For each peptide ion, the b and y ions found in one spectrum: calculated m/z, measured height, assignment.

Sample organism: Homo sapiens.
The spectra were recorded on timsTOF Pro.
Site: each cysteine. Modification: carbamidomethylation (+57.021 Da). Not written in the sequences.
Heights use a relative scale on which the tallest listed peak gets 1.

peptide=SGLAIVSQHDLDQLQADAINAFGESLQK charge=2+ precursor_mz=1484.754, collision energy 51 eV
(388.255 0.133) (y3)
(475.287 0.145) (y4)
(628.366 0.120) (b7)
(879.457 1.000) (y8)
(993.500 0.470) (y9)
(1106.584 0.157) (y10)
(1236.622 0.253) (b12)
(1364.680 0.133) (b13)

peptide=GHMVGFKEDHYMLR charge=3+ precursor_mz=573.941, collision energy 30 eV
(326.128 0.277) (b3)
(360.187 0.333) (y5++)
(419.243 0.277) (y3)
(425.197 0.277) (b4)
(443.716 0.354) (b8++)
(482.218 0.340) (b5)
(482.221 0.468) (y7++)
(501.229 0.440) (b9++)
(546.269 0.447) (y8++)
(569.759 0.433) (b10++)
(582.307 0.390) (y4)
(619.803 0.354) (y9++)
(629.286 0.418) (b6)
(648.314 0.354) (y10++)
(651.290 0.404) (b11++)
(697.848 0.404) (y11++)
(719.366 1.000) (y5)
(763.368 0.567) (y12++)
(834.393 0.277) (y6)
(963.435 0.397) (y7)
(1091.530 0.156) (y8)

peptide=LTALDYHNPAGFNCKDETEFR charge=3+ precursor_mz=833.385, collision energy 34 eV
(286.176 0.794) (b3)
(322.187 0.137) (y2)
(399.260 0.108) (b4)
(462.725 0.206) (y7++)
(514.287 0.510) (b5)
(542.740 1.000) (y8++)
(552.278 0.569) (y4)
(599.761 0.549) (y9++)
(673.296 0.422) (y10++)
(677.350 0.323) (b6)
(681.320 0.294) (y5)
(701.806 0.520) (y11++)
(785.851 0.549) (y13++)
(787.856 0.108) (b14++)
(796.347 0.314) (y6)
(814.409 0.098) (b7)
(842.873 0.422) (y14++)
(909.417 0.108) (b16++)
(911.402 0.216) (y15++)
(924.442 0.647) (y7)
(928.452 0.480) (b8)
(992.934 0.431) (y16++)
(1050.447 0.382) (y17++)
(1088.984 0.216) (b19++)
(1106.990 0.422) (y18++)
(1142.508 0.255) (y19++)
(1193.032 0.098) (y20++)
(1300.632 0.363) (b12)
(1345.584 0.461) (y10)
(1402.606 0.265) (y11)

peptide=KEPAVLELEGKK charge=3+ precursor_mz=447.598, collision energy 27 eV
(258.145 0.297) (b2)
(275.208 0.172) (y2)
(287.682 0.224) (y5++)
(332.229 0.253) (y3)
(355.198 0.299) (b3)
(408.745 0.122) (y7++)
(426.235 0.451) (b4)
(461.272 0.997) (y4)
(525.303 1.000) (b5)
(542.324 0.125) (y10++)
(574.356 0.538) (y5)
(597.840 0.142) (b11++)
(638.387 0.102) (b6)
(703.398 0.604) (y6)
(767.430 0.105) (b7)
(816.483 0.122) (y7)
(915.551 0.073) (y8)
(986.588 0.070) (y9)